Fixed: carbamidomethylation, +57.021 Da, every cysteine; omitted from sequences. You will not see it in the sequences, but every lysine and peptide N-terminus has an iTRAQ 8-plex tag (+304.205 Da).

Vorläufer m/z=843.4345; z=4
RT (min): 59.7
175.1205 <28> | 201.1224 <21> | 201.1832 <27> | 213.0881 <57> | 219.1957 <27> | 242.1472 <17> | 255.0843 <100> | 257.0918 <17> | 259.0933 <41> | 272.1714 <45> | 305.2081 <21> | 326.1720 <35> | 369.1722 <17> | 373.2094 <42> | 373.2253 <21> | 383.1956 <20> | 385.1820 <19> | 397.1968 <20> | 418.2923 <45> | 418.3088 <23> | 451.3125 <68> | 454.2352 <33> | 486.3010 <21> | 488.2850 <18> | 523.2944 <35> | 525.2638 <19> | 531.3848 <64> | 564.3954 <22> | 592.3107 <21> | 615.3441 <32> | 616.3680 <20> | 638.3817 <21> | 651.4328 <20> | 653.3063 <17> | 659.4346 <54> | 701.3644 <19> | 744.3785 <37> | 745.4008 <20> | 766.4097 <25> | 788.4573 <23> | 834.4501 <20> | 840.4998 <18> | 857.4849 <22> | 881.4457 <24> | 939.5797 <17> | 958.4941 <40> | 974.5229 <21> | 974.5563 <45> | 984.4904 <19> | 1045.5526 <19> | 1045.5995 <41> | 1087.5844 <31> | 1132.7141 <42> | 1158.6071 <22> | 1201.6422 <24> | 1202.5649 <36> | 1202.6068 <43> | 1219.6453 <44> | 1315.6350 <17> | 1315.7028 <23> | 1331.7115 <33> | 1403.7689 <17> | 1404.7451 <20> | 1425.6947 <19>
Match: LLQEEGASSLAPDLQAQIDETLEEITPR
Est. probability: 99%
Calculated mass: 3369.7458 Da
Precursor error: -10.9 ppm
Intensity explained: 39%
Backbone bonds with an ion: 16 of 27
Protein match: Uncharacterized protein (Ahy_B06g079855, A0A444YGD3)
Location: 238-265
Protein's organism: Arachis hypogaea
Measured neutral mass: 3369.709 Da
Order not shown by the fragments: E4-G6, L10-A11, P12-I18, E20-T21
Identified fragments: 175.1205: y1+, 272.1714: y2+, 373.2253: y3+, 486.3010: y4+, 615.3441: y5+, 744.3785: y6+, 857.4849: y7+, 1087.5844: y9+, 1202.6068: y10+, 984.4904: y17++, 418.2923: b1+, 531.3848: b2+, 659.4346: b3+, 974.5563: b6+, 1045.5995: b7+, 1219.6453: b9+, 1403.7689: b11+, 1425.6947: y12-H2O+, 1201.6422: b9-H2O+, 1315.7028: b10-NH3+, 326.1720: int(PDL), 525.2638: int(PDLQA)

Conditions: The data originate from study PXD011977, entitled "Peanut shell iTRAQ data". Origin (species): Arachis hypogaea. Recorded for this sample: run type: fraction series; material: shell; extract: high-pH reversed-phase peptide fraction; itraq channels: mixed treatment conditions. Digestion was done with trypsin. The data come from TripleTOF 5600.